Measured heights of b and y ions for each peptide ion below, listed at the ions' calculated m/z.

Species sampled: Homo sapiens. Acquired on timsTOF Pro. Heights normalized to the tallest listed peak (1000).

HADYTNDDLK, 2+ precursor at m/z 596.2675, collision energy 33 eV
209.103 -> 811 = b2
260.197 -> 919 = y2
324.130 -> 504 = b3
487.194 -> 874 = b4
490.251 -> 90 = y4
588.241 -> 1000 = b5
604.294 -> 838 = y5
702.284 -> 487 = b6
705.341 -> 1000 = y6
817.311 -> 450 = b7
868.405 -> 514 = y7
932.338 -> 712 = b8
983.432 -> 729 = y8
1054.469 -> 874 = y9

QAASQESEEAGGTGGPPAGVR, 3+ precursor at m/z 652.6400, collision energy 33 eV
402.246 -> 786 = y4
486.231 -> 370 = b5
498.765 -> 864 = y12++
596.352 -> 559 = y6
615.273 -> 455 = b6
653.373 -> 442 = y7
702.305 -> 455 = b7
710.394 -> 351 = y8
811.442 -> 526 = y9
831.348 -> 487 = b8
868.464 -> 331 = y10
925.485 -> 1000 = y11
960.391 -> 396 = b9
1031.428 -> 370 = b10

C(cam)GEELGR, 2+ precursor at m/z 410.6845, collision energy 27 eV
232.140 -> 469 = y2
345.224 -> 92 = y3
347.102 -> 452 = b3
474.267 -> 544 = y4
476.145 -> 237 = b4
603.310 -> 842 = y5
660.331 -> 1000 = y6

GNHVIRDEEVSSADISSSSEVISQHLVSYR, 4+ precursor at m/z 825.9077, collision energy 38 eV
425.214 -> 806 = y3
575.286 -> 1000 = b10++
662.318 -> 690 = b12++
755.350 -> 662 = b14++
796.407 -> 957 = y14++
839.923 -> 863 = y15++
902.484 -> 151 = y7
1100.012 -> 690 = b21++
1102.600 -> 468 = y9
1678.839 -> 65 = y15

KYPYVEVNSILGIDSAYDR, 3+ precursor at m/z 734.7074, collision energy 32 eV
497.256 -> 606 = b8++
505.251 -> 357 = y9++
524.246 -> 534 = y4
540.772 -> 276 = b9++
552.282 -> 262 = b4
611.278 -> 498 = y5
651.350 -> 375 = b5
682.366 -> 362 = b12++
726.305 -> 290 = y6
780.393 -> 412 = b6
839.389 -> 461 = y7
879.461 -> 235 = b7
896.411 -> 1000 = y8
993.504 -> 516 = b8
1009.495 -> 837 = y9
1080.536 -> 231 = b9
1193.620 -> 253 = b10
1209.611 -> 407 = y11
1306.704 -> 41 = b11

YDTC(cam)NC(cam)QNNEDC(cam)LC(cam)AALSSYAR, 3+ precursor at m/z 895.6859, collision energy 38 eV
380.145 -> 530 = b3
496.251 -> 212 = y4
499.740 -> 244 = y9++
540.176 -> 167 = b4
583.283 -> 1000 = y5
636.297 -> 316 = y11++
654.219 -> 147 = b5
693.811 -> 187 = y12++
696.367 -> 521 = y6
767.405 -> 476 = y7
814.249 -> 196 = b6
838.442 -> 332 = y8
872.375 -> 93 = y15++
942.308 -> 194 = b7
998.472 -> 187 = y9
1056.351 -> 214 = b8
1111.556 -> 97 = y10
1170.394 -> 156 = b9
1271.587 -> 135 = y11
1299.437 -> 133 = b10
1386.614 -> 104 = y12
1414.463 -> 77 = b11
1574.494 -> 120 = b12

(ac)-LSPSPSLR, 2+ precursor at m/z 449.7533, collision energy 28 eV
288.203 -> 541 = y2
375.235 -> 497 = y3
472.288 -> 1000 = y4
524.271 -> 324 = b5
611.304 -> 643 = b6
724.388 -> 281 = b7

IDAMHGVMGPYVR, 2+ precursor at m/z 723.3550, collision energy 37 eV
229.118 -> 954 = b2
300.155 -> 746 = b3
534.303 -> 423 = y4
568.255 -> 646 = b5
591.325 -> 639 = y5
625.276 -> 608 = b6
722.365 -> 377 = y6
724.345 -> 754 = b7
821.434 -> 554 = y7
855.385 -> 662 = b8
878.455 -> 1000 = y8
912.407 -> 469 = b9
1015.514 -> 354 = y9
1146.555 -> 85 = y10
1217.592 -> 408 = y11
1271.591 -> 477 = b12
1332.619 -> 292 = y12

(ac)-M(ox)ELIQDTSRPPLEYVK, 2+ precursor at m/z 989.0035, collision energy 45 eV
319.096 -> 1000 = b2
409.245 -> 644 = y3
432.180 -> 445 = b3
538.287 -> 479 = y4
545.264 -> 747 = b4
788.349 -> 514 = b6
845.477 -> 377 = y7
889.397 -> 370 = b7
1088.610 -> 479 = y9
1132.530 -> 651 = b9
1304.684 -> 575 = y11
1432.743 -> 274 = y12

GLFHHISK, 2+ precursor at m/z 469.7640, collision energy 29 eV
347.229 -> 483 = y3
455.240 -> 294 = b4
484.288 -> 1000 = y4
592.299 -> 133 = b5
621.347 -> 822 = y5
705.383 -> 578 = b6
768.415 -> 600 = y6
792.415 -> 678 = b7

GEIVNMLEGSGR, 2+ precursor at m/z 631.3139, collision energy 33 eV
300.155 -> 537 = b3
319.172 -> 431 = y3
376.194 -> 304 = y4
399.224 -> 367 = b4
505.237 -> 307 = y5
513.267 -> 364 = b5
618.321 -> 1000 = y6
644.307 -> 247 = b6
749.361 -> 707 = y7
863.404 -> 880 = y8
962.472 -> 657 = y9
1075.556 -> 654 = y10

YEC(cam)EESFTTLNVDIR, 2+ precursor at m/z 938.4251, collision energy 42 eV
288.203 -> 490 = y2
403.230 -> 497 = y3
453.144 -> 447 = b3
582.186 -> 610 = b4
616.341 -> 1000 = y5
711.229 -> 541 = b5
729.425 -> 447 = y6
798.261 -> 560 = b6
830.473 -> 635 = y7
931.521 -> 742 = y8
945.329 -> 812 = b7
1046.377 -> 365 = b8
1078.589 -> 271 = y9
1165.621 -> 352 = y10
1294.664 -> 541 = y11

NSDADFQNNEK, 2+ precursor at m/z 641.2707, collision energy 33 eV
503.173 -> 687 = b5
504.241 -> 856 = y4
632.300 -> 864 = y5
779.368 -> 1000 = y6
894.395 -> 729 = y7
965.432 -> 831 = y8
1080.459 -> 796 = y9
1167.491 -> 491 = y10

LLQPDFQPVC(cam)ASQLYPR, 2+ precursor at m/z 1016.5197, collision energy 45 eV
355.234 -> 634 = b3
435.235 -> 1000 = y3
452.287 -> 710 = b4
548.319 -> 503 = y4
676.378 -> 531 = y5
714.382 -> 759 = b6
763.410 -> 552 = y6
834.447 -> 531 = y7
842.441 -> 400 = b7
994.477 -> 359 = y8
1093.546 -> 359 = y9
1190.599 -> 69 = y10
1318.657 -> 179 = y11
1677.805 -> 352 = y14